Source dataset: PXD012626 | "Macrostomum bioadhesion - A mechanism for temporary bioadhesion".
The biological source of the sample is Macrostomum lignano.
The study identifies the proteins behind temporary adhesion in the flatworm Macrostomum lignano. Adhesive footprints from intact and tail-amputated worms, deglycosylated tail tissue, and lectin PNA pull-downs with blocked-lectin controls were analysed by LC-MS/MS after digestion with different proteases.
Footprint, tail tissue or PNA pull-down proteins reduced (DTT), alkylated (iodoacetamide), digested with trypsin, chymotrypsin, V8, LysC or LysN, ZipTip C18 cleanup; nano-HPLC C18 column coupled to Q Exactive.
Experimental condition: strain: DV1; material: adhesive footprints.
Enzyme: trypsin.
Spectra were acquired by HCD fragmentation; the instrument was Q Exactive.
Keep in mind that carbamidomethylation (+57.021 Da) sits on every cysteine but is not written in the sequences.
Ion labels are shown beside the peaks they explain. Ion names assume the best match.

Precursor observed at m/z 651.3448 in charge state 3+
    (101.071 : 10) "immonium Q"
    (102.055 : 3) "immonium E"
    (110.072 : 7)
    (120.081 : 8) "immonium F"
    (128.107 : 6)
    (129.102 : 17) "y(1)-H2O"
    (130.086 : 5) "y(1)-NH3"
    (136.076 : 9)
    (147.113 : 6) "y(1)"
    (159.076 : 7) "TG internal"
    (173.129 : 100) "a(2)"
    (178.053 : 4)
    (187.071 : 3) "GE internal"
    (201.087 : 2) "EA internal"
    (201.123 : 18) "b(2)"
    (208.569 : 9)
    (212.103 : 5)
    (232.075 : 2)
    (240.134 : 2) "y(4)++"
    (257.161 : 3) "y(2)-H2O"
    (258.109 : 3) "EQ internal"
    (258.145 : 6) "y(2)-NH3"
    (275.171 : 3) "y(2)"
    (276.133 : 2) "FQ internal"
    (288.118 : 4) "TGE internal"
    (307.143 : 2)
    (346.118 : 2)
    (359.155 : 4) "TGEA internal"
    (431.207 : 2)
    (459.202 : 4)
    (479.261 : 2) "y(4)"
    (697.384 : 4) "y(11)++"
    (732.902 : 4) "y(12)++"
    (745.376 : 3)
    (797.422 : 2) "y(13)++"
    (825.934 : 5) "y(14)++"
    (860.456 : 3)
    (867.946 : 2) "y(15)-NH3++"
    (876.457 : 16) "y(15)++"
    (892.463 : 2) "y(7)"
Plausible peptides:
  TVTGEAFQLIREQGFQK [99%]
Modified residues: none
Chemical formula: C87H138N24O27
Calculated mass: 1951.0163 Da
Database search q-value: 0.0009
Observed mass: 1951.013 Da
Order not shown by the fragments: T1-V2, F7-I10, R11-Q13, G14-F15